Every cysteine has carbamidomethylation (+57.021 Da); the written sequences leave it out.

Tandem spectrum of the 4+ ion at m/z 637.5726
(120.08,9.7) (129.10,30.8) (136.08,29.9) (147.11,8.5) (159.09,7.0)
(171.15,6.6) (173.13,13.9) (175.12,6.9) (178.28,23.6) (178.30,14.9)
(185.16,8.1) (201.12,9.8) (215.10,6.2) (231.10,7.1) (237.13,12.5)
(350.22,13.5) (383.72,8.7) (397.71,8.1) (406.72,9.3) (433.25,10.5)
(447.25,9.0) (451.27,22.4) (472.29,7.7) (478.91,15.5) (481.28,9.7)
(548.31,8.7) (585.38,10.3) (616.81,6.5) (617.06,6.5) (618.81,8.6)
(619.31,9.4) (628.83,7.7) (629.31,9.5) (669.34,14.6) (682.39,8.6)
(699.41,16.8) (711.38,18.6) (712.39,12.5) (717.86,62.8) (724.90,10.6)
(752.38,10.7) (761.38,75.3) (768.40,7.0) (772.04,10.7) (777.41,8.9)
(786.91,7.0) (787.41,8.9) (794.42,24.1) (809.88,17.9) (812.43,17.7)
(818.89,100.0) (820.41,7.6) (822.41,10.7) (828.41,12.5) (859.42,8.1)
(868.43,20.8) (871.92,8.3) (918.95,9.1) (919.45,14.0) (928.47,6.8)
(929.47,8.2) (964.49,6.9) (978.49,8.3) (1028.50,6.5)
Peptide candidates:
1. VHLTPYTVDSPTCDFLELQRR (confident)
Molecular formula: C112H175N31O35S; Precursor error: +1.0 ppm; Protein: Cell cycle and apoptosis regulator protein 2 (Ccar2, Q8VDP4); Residues: 226-246; Taxon: Mus musculus; Order not shown by the fragments: V1-H2, P5-Y6, C13-D14, F15-R20
Peak annotations: imm(F) (120.08); imm(Y) (136.08); internal TV-CO (173.13); y1 (175.12); internal TV (201.12); internal VD (215.10); b2 (237.13); b3 (350.22); b7-H2O^2 (397.71); b7^2 (406.72); b4-H2O (433.25); b8-H2O^2 (447.25); b4 (451.27); y11^3 (478.91); y7^2 (481.28); y9^2 (618.81); y9^2+i (619.31); y10^2 (669.34); b6 (711.38); y11^2 (717.86); y12-H2O^2 (752.38); y12^2 (761.38); b7-H2O (794.42); y13-H2O^2 (809.88); b7 (812.43); y13^2 (818.89); y14-H2O^2 (859.42); y14^2 (868.43); y15^2 (918.95); y15^2+i (919.45)

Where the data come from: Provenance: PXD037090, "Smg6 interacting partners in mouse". In terms of species, the sample is from Mus musculus. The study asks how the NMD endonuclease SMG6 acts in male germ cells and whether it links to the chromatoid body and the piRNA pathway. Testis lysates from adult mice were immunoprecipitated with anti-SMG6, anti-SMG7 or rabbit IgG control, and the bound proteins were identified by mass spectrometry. Adult mouse testis lysate in nondenaturing buffer; IP with anti-SMG6, anti-SMG7 or rabbit IgG on Dynabeads Protein G; washed; nanoLC (C18, 30 min gradient) Orbitrap MS with HCD data-dependent acquisition. Sample conditions: material: chromatoid body from testis; genotype: Smg6 germ-cell conditional knockout (Ngn3-Cre); extract: DDX4 immunoprecipitation (chromatoid body isolation). Cleaved with trypsin. Fragmentation by HCD; spectra measured on LTQ Orbitrap Elite.